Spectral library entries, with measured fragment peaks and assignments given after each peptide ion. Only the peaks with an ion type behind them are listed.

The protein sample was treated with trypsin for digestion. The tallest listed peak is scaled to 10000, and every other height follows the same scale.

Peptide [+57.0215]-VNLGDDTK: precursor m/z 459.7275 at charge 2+
129.102   9319 (a1)
130.088   880 (y1-17)
147.114   1522 (y1)
230.149   969 (y2-18)
248.159   6517 (y2)
271.139   6517 (b2)
363.188   1619 (y3)
384.225   1532 (b3)
389.129   862 (internal GDDT)
478.211   1917 (y4)
535.235   9433 (y5)
648.320   10000 (y6)
654.277   852 (b6-17)
671.303   862 (b6)
762.371   5847 (y7)
Confidence: 0.85

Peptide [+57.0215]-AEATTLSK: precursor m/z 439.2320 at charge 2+
216.131   442 (y2-18)
230.114   3804 (a2)
234.145   1709 (y2)
258.107   1493 (b2)
329.149   512 (b3)
347.227   652 (y3)
430.187   635 (b4)
448.276   634 (y4)
549.323   1986 (y5)
602.349   671 (y6-18)
620.359   10000 (y6)
731.390   704 (y7-18)
749.399   2451 (y7)
Confidence: 0.85